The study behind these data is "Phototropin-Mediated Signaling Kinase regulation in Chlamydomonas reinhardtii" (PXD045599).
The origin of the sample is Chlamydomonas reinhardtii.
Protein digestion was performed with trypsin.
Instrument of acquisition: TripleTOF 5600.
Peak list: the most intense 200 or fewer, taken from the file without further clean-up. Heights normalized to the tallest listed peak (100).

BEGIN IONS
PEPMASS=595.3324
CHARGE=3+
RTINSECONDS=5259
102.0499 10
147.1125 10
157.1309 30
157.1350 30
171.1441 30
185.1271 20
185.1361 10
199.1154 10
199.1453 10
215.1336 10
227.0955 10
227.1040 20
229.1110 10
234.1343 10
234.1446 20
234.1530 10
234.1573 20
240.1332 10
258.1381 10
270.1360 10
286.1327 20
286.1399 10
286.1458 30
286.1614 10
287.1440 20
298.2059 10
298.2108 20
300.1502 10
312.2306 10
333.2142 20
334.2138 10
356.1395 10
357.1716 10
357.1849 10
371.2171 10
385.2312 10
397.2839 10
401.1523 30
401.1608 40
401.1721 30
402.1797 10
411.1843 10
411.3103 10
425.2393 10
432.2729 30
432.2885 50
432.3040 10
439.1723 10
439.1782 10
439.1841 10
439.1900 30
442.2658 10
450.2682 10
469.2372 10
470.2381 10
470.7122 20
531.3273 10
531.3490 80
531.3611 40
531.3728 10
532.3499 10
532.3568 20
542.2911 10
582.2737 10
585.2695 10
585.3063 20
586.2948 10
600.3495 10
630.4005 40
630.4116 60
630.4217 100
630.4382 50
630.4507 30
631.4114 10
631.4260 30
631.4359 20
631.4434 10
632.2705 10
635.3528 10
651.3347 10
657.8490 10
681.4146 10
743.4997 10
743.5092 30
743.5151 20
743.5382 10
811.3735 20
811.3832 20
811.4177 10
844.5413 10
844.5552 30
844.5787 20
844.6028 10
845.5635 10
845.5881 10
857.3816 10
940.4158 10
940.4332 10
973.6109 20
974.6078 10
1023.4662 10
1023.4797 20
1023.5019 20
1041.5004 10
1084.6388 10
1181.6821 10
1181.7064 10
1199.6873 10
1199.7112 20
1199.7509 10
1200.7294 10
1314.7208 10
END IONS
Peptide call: ALDGLDPEETLVVVVSK, 0.99
Mods: none
Formula: C79H134N18O28
Calculated monoisotopic mass: 1782.9615 Da
Error: +7.8 ppm
Backbone bonds with an ion: 14 of 16
Protein: Glucose-6-phosphate isomerase (CHLRE_03g175400v5, A8IE23)
Residues: 265-281
Species: Chlamydomonas reinhardtii
Observed mass: 1782.975 Da
Matched peaks: 147.1125 y1; 157.1350 a2; 185.1271 b2; 234.1446 y2; 286.1399 int LDG; 298.2108 int VVV; 300.1502 b3; 312.2306 int LVV; 333.2142 y3; 357.1716 b4; 397.2839 int VVVV; 432.2885 y4; 531.3490 y5; 532.3499 y5+i; 600.3495 y11(2+); 630.4217 y6; 657.8490 y12(2+); 743.4997 y7; 811.3832 b8; 844.5552 y8; 845.5635 y8+i; 940.4332 b9; 973.6109 y9; 974.6078 y9+i; 1023.4662 b10-H2O; 1084.6388 y10-H2O; 1181.6821 y11-H2O; 1199.6873 y11; 1314.7208 y12